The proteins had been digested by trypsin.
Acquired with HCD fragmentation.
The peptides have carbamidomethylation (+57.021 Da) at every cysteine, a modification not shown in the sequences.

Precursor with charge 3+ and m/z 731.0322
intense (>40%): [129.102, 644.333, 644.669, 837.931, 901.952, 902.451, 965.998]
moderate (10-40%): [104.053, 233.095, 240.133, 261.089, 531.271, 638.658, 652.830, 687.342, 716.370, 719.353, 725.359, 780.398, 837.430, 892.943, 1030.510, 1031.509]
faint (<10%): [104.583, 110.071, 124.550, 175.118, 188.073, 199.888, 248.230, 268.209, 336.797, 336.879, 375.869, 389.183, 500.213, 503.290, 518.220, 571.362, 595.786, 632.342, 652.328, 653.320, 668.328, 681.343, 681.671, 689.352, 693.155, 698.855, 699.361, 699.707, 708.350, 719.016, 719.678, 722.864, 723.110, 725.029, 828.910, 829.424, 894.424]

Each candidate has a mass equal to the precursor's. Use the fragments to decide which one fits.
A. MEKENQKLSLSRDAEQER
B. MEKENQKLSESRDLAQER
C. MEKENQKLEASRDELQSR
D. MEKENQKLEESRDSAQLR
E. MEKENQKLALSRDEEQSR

Option C: MEKENQKLEASRDELQSR. Looking at matched b and y ions, we get 12 for A, 12 for B, 16 for C, 14 for D and 12 for E.

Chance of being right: 0.99
Fragment assignments: y16+++ isotope = 644.669, y15++ isotope = 902.451, y16+++ = 644.333, y15++ = 901.952, y14++ isotope = 837.931, y16++ = 965.998, y14++ = 837.430, p-NH3+++ = 725.359, a2 = 233.095, y9++ = 531.271, y13++ = 780.398, Imm-M = 104.053, y12++ = 716.370, b2 = 261.089, b15-NH3++ = 892.943, y17+++ = 687.342, y17++ = 1030.510, y11++ = 652.328, y4 = 503.290, b4 = 518.220, y1 = 175.118, p-H2O+++ = 725.029, y14-NH3++ = 828.910, y10++ = 595.786, y5 = 632.342, b12++ = 722.864, b4-H2O = 500.213, b3 = 389.183